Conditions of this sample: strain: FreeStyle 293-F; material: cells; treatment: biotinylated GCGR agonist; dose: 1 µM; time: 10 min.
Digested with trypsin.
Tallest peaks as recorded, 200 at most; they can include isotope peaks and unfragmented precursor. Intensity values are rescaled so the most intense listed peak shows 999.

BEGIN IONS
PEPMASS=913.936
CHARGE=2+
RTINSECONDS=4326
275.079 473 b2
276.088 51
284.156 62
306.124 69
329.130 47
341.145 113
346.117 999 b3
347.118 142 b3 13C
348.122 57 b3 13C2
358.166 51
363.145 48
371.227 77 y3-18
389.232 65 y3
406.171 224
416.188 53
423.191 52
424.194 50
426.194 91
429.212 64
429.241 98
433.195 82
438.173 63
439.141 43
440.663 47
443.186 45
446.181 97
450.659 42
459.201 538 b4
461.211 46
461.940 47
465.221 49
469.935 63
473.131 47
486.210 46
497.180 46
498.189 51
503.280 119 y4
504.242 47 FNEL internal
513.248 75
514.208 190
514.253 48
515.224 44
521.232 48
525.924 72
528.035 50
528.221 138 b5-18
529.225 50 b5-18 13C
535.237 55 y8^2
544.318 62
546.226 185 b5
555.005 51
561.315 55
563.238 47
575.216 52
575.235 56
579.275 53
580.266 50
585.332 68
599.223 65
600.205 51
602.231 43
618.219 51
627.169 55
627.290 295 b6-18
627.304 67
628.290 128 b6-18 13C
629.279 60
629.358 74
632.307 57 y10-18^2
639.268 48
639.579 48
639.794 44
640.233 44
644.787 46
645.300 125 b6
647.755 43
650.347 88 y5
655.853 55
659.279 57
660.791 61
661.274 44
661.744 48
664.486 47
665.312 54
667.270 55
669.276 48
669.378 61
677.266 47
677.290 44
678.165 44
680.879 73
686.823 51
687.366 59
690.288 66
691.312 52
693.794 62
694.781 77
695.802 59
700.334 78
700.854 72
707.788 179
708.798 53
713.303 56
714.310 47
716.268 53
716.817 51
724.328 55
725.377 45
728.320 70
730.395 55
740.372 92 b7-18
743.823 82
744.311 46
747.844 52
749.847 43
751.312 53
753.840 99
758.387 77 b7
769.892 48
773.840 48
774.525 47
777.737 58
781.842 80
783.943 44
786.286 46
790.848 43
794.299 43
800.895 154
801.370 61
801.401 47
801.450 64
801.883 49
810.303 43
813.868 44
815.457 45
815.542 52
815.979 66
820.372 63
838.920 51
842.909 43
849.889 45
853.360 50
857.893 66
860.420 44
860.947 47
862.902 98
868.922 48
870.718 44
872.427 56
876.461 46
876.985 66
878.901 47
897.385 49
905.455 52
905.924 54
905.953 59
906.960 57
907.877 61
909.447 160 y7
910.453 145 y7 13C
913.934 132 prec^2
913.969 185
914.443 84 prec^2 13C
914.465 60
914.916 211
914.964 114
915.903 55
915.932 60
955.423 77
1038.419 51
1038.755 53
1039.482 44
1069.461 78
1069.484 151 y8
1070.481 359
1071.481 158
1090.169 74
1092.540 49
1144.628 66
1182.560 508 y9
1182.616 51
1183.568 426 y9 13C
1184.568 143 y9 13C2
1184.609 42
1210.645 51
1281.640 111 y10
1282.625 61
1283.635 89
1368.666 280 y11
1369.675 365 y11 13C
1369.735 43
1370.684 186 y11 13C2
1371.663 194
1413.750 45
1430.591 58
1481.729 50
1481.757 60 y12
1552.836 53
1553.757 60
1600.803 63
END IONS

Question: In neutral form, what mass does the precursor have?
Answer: It is 1825.857 Da, since (m/z − 1.00728) × 2 gives that value.

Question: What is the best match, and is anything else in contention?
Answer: {"NC(cam)AISVIC(cam)C(cam)VFNELK": 0.99}

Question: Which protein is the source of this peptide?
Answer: DNA-dependent protein kinase catalytic subunit (PRKDC, P78527), residues 1946 to 1960.

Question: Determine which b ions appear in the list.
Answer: b2, b3, b4, b5, b6 and b7.

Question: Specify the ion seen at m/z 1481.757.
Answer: m/z 1481.757 is identified as y12, representing the last 12 residues (ISVICCVFNELK), charge 1+.